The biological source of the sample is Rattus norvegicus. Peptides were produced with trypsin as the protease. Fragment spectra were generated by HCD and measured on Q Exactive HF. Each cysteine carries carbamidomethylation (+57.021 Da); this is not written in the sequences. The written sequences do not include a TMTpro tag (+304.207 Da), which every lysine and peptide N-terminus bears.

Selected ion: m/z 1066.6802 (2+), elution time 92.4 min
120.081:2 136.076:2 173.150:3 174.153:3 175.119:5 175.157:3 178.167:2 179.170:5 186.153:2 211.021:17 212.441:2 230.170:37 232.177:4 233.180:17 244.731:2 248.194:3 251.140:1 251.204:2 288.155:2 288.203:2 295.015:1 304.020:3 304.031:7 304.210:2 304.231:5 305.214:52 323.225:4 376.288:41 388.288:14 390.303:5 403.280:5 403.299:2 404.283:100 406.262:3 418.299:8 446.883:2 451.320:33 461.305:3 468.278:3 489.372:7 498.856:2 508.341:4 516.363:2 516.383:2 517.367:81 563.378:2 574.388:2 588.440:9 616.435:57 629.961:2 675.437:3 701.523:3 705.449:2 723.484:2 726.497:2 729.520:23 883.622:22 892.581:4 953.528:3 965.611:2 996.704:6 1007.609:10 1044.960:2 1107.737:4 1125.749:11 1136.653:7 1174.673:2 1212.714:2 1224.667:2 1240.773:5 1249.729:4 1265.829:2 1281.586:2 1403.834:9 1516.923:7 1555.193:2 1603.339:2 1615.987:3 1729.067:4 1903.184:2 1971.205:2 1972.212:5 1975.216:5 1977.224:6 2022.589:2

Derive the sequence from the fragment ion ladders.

Given a precursor m/z of 1066.6802 and a charge of 2+, the neutral mass equals 2131.346 Da.

From the C-terminus, the y series, with water plus one proton (19.018) as its origin:
y1 451.320: +432.302 = K(+304.21)
y2 883.622: +432.302 = K(+304.21)
y3 996.704: +113.082 = L/I
y4 1125.749: +129.045 = E
y5 1240.773: +115.024 = D
y6 1403.834: +163.061 = Y
y7 1516.923: +113.089 = L/I
y8 1615.987: +99.064 = V
y9 1729.067: +113.080 = L/I
Remaining mass between the last y ion and MH+: 403.29 = V with the terminal +304.21

b series, N-terminal end first, starting from the mass of a proton (1.007):
b1 404.283: +403.276 = V with the terminal +304.21
b2 517.367: +113.084 = L/I
b3 616.435: +99.068 = V
b4 729.520: +113.085 = L/I
b5 892.581: +163.061 = Y
b6 1007.609: +115.028 = D
b7 1136.653: +129.044 = E
b8 1249.729: +113.076 = L/I
MH+ minus water minus the last b ion: 864.61 = possibly K(+304.21) + K(+304.21)

The spectrum is assigned to VLVLYDEIKK, calculated mass 2131.344 Da. The ladders do not distinguish L from I.

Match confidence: 0.99
Identified fragments: 451.32 y1; 883.62 y2; 996.70 y3; 1125.75 y4; 1240.77 y5; 1403.83 y6; 1516.92 y7; 1615.99 y8; 1729.07 y9; 404.28 b1; 517.37 b2; 616.44 b3; 729.52 b4; 892.58 b5; 1007.61 b6; 1136.65 b7; 1249.73 b8; 1107.74 y4-H2O; 376.29 a1; 489.37 a2; 588.44 a3; 701.52 a4; 675.44 int(EIK); 136.08 Imm-Y; 305.21 whole tag